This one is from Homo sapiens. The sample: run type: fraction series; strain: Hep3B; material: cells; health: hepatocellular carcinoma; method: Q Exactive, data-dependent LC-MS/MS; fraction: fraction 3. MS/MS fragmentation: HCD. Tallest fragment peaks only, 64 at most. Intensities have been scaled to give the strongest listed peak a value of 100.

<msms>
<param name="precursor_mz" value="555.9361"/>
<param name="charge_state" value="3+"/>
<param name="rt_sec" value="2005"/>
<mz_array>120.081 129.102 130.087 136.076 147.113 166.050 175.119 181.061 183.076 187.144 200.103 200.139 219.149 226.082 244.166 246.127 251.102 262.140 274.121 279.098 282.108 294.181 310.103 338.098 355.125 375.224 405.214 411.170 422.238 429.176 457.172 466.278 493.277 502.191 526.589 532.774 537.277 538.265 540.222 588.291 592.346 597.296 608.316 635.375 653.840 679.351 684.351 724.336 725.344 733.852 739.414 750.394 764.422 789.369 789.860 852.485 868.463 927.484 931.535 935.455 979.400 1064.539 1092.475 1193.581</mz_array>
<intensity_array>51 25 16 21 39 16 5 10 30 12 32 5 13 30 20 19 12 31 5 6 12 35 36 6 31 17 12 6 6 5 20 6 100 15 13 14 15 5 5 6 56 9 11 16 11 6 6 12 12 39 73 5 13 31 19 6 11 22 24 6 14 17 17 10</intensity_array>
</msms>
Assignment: AQC[Carbamidomethyl]LEHYEFLLDK 99%
Modifications: carbamidomethylation on C3; Share of listed intensity explained: 39%; Cleavages seen: 10 of 12; Protein: Cell division cycle 5-like protein (CDC5L, Q99459); Order not fixed by the main ion series: A1-Q2, F9-L10
Peak assignments: imm(F) at 120.081 | y1-H2O at 129.102 | y1-NH3 at 130.087 | imm(Y) at 136.076 | y1 at 147.113 | b2-NH3 at 183.076 | b2 at 200.103 | y2 at 262.140 | y3 at 375.224 | y8 2+ at 532.774 | int(C[Carbamidomethyl]LEH) at 540.222 | y9-H2O 2+ at 588.291 | y9 2+ at 597.296 | y5 at 635.375 | y10 2+ at 653.840 | y11-NH3 2+ at 725.344 | y11 2+ at 733.852 | y6 at 764.422 | y12-NH3 2+ at 789.369 | y7 at 927.484 | y8 at 1064.539 | y9 at 1193.581